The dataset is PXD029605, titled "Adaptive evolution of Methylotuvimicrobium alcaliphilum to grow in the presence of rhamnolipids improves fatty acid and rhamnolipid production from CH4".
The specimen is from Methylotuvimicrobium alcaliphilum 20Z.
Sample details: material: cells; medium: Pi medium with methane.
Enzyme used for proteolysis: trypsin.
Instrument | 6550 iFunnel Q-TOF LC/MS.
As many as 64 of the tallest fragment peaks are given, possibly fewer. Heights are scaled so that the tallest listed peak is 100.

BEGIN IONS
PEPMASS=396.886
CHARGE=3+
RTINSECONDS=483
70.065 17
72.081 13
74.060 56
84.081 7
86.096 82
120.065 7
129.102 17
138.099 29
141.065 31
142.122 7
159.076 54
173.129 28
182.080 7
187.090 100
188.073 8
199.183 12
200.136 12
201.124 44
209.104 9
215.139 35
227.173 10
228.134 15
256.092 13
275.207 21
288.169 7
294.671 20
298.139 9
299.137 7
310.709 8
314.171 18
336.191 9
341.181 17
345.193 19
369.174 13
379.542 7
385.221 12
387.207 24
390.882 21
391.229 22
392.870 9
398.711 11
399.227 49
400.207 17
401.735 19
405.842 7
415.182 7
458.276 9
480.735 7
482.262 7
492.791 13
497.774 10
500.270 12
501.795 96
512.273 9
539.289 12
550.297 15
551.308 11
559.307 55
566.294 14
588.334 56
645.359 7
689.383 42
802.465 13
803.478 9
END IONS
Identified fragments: y1++ 74.060 | y2 275.207 | y5 588.334 | y5++ 294.671 | y6 689.383 | y6++ 345.193 | y7 802.465 | y7++ 401.735 | y8++ 458.276 | y9++ 501.795 | y10++ 559.307 | b5 500.270 | y1-H2O 129.102 | y6-H2O++ 336.191 | y9-H2O++ 492.791 | y10-H2O++ 550.297 | b3-H2O 256.092 | b4-H2O 369.174 | b5-H2O 482.262 | a2 159.076 | parent-H2O+++ 390.882 | SL-CO internal 173.129 | SL internal 201.124 | IT internal 215.139 | LI internal 227.173 | TPTD internal 415.182 | P immonium 70.065 | K-NH3 immonium 84.081 | L/I immonium 86.096
Top candidate: ADSLITPTDKK
Estimated probability: 99%
Mods: none; Chemical formula: C51H89N13O19; Calculated monoisotopic mass: 1187.6398 Da; Intensity explained: 60%; Protein: Particulate methane monooxygenase, B subunit (pmoB, G4SZ64); Observed mass: 1187.636 Da; Residues the ladder does not order: P7-D9